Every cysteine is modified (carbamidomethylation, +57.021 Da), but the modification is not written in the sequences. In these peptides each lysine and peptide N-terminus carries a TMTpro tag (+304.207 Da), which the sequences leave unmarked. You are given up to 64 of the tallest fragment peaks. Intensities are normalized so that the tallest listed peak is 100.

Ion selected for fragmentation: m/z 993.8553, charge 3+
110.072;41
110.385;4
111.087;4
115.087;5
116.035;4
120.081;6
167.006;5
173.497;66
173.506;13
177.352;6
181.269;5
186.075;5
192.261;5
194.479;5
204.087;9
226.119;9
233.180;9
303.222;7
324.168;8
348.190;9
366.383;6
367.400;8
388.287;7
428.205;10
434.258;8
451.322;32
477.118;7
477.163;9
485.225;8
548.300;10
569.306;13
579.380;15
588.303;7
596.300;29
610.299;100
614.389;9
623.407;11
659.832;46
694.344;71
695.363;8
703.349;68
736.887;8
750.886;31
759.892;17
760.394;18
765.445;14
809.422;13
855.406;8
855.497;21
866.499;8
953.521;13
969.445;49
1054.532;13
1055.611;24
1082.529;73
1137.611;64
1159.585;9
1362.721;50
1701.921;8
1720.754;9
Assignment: ENFCNIHVSLVPQPSSTGEQK (near certain, 99%)
Modifications: only the fixed ones; Elemental formula: C117[13C]14H209N31[15N]4O41S; Mass error: +0.8 ppm; Share of listed intensity explained: 69%; Backbone bonds with an ion: 16 of 20; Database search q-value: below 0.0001; Protein: CTP synthase 1 (Ctps1, P70698); Protein's organism: Mus musculus; Observed mass: 2978.544 Da; Residues whose order the peaks leave open: F3-C4, P12-Q13, P14-S15, G18-E19
Ions assigned: 110.07 [immonium H] | 120.08 [immonium F] | 226.12 [int PQ] | 324.17 [int HVS] | 434.26 [b1] | 451.32 [y1] | 548.30 [b2] | 569.31 [y8^2+] | 579.38 [y2] | 610.30 [b7^2+] | 659.83 [b8^2+] | 694.34 [b9-18^2+] | 703.35 [b9^2+] | 750.89 [b10-18^2+] | 759.89 [b10^2+] | 760.39 [b10^2+ M+1] | 765.45 [y4] | 809.42 [b11^2+] | 855.41 [b4] | 866.50 [y5] | 953.52 [y6] | 969.45 [b5] | 1054.53 [a6] | 1082.53 [b6] | 1137.61 [y8] | 1362.72 [y10]

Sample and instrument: Taxonomy: Mus musculus. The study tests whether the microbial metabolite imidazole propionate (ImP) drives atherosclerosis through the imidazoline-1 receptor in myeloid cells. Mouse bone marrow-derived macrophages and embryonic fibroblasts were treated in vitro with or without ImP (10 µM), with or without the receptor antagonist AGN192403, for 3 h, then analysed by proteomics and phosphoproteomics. Peptides were produced with trypsin as the protease. Recorded with HCD fragmentation (instrument: Orbitrap Fusion).